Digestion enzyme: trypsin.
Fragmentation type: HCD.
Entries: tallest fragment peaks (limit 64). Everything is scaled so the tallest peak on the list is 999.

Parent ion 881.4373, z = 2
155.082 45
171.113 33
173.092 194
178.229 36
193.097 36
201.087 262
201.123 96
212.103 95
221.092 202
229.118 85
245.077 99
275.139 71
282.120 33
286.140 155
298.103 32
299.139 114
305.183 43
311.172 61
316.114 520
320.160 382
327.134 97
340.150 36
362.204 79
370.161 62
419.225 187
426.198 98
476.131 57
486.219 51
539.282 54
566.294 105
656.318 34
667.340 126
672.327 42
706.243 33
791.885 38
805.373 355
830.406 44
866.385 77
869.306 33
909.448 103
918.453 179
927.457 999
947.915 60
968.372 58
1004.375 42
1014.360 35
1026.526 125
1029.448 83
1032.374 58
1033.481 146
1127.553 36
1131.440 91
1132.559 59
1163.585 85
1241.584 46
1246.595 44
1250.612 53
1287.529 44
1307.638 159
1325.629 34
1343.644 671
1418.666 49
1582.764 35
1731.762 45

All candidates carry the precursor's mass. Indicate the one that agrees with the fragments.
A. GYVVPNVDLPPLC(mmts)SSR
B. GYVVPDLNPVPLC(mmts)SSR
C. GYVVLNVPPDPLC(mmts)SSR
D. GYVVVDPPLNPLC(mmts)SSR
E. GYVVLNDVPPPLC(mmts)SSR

A, i.e. GYVVPNVDLPPLC(mmts)SSR. Count the b and y ions that match: 10 for A, 7 for B, 5 for C, 5 for D and 6 for E.

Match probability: 99%
Annotation: 193.097 = a2 | 221.092 = b2 | 311.172 = int. VPN | 320.160 = b3 | 419.225 = b4 | 426.198 = int. PNVD | 539.282 = int. PNVDL | 672.327 = y12++ | 805.373 = y7 | 918.453 = y8 | 1033.481 = y9 | 1132.559 = y10 | 1246.595 = y11 | 1325.629 = y12-H2O | 1343.644 = y12